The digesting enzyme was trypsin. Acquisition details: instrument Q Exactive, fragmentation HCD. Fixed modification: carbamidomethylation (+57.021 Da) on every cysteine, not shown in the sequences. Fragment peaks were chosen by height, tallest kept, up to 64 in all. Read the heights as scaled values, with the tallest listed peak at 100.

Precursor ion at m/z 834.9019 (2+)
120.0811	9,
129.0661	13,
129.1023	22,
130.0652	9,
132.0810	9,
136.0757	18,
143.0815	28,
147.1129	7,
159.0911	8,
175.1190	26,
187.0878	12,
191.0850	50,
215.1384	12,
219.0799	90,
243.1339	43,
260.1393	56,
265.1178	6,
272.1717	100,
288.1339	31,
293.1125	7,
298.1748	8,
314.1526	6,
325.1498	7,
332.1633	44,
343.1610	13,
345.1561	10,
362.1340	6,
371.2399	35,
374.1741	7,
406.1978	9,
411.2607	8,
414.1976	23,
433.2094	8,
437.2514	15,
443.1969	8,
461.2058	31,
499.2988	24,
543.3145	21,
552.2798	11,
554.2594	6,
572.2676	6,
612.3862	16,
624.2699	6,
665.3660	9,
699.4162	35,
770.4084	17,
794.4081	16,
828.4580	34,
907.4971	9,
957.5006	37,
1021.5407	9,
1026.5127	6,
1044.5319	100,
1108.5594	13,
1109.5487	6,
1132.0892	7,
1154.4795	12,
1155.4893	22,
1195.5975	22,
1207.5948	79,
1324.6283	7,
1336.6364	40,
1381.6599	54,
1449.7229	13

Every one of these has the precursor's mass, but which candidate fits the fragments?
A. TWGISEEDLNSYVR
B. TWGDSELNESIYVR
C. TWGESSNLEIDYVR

Which one? C, TWGESSNLEIDYVR.

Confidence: highly likely
Peak assignments:
- Imm-Y, 136.0757
- Imm-W, 159.0911
- y1, 175.1190
- a2, 260.1393
- b2, 288.1339
- b3, 345.1561
- y3, 437.2514
- y4, 552.2798
- y5, 665.3660
- y6, 794.4081
- y7, 907.4971
- y8, 1021.5407
- y9, 1108.5594
- y10, 1195.5975
- y11, 1324.6283
- y12, 1381.6599
Likely interfering peptide: SMLEYSEESLQVPR [z=2] - b2 219.0799, y2 272.1717, b3 332.1633, y3 371.2399, b4 461.2058, y4 499.2988, y5 612.3862, b5 624.2699, y6 699.4162, y7 828.4580, y8 957.5006, y9 1044.5319, y10 1207.5948, y11 1336.6364, y12 1449.7229